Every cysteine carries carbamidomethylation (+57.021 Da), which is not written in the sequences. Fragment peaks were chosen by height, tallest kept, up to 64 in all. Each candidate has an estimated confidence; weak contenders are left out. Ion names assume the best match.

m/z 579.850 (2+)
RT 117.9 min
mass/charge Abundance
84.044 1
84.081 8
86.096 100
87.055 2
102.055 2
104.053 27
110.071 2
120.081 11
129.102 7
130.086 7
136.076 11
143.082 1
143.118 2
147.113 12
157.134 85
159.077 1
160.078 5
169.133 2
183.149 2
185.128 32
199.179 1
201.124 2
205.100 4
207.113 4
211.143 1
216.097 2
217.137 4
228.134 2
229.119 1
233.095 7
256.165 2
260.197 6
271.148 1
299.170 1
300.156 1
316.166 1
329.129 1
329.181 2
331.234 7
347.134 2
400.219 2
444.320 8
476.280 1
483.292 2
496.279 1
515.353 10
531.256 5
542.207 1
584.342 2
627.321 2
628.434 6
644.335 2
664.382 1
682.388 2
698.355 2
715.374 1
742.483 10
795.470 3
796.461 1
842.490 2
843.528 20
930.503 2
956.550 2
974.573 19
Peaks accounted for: y1 = 147.11, y2 = 260.20, y3 = 331.23, y4 = 444.32, y5 = 515.35, y6 = 628.43, y7 = 742.48, y8 = 843.53, y9 = 974.57, b2 = 185.13, b3 = 316.17, b5 = 531.26, b6 = 644.34, b7 = 715.37, y1-H2O = 129.10, y1-NH3 = 130.09, y9-H2O = 956.55, b6-NH3 = 627.32, b7-NH3 = 698.36, a2 = 157.13, MT-CO internal = 205.10, TN internal = 216.10, NL internal = 228.13, MT internal = 233.10, ALA internal = 256.17, NLA internal = 299.17, MTN-H2O internal = 329.13, TNL internal = 329.18, MTN internal = 347.13, TNLA internal = 400.22, imm. K-NH3 = 84.08, imm. L/I = 86.10, imm. N = 87.06, imm. M = 104.05
Call: AIMTNLALALK 0.99
Molecular formula: C52H95N13O14S
Monoisotopic mass: 1157.6842 Da
Cleavages seen: 9 of 10
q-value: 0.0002
Protein match: Putative biopolymer transport protein ExbB-like 2 (HP_1445, O25986)
Precursor neutral mass: 1157.685 Da
Stretches of unproven order: A1-I2

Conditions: The sample: organism: Helicobacter pylori. Proteins were digested with trypsin.